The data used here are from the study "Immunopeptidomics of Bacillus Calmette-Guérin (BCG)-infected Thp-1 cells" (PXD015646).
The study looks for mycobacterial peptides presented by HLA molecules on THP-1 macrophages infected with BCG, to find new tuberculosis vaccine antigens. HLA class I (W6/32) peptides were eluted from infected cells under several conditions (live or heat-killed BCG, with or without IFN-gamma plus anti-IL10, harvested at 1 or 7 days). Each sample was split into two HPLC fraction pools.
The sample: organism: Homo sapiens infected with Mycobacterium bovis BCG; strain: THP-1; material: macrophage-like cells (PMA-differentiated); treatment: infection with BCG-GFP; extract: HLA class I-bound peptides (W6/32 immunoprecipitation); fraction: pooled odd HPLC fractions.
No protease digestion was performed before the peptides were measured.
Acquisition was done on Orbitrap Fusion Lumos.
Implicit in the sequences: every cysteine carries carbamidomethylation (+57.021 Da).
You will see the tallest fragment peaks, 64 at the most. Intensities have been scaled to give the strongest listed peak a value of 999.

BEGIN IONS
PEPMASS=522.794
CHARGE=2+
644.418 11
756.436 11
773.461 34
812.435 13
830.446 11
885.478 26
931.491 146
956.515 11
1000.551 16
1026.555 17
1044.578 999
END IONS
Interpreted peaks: 644.418 [y5], 756.436 [y6-NH3], 773.461 [y6], 812.435 [b7], 885.478 [y7-NH3], 956.515 [y8-NH3], 1044.578 [precursor]
Top hit: AAEERVRTL
Match confidence: 90%
Alternative assignments: n/a
Modified residues: none | Chemical formula: C43H77N15O15 | Bonds covered: 3 of 8 | Protein: Centriolin (CNTRL, Q7Z7A1) | Location: 1998-2006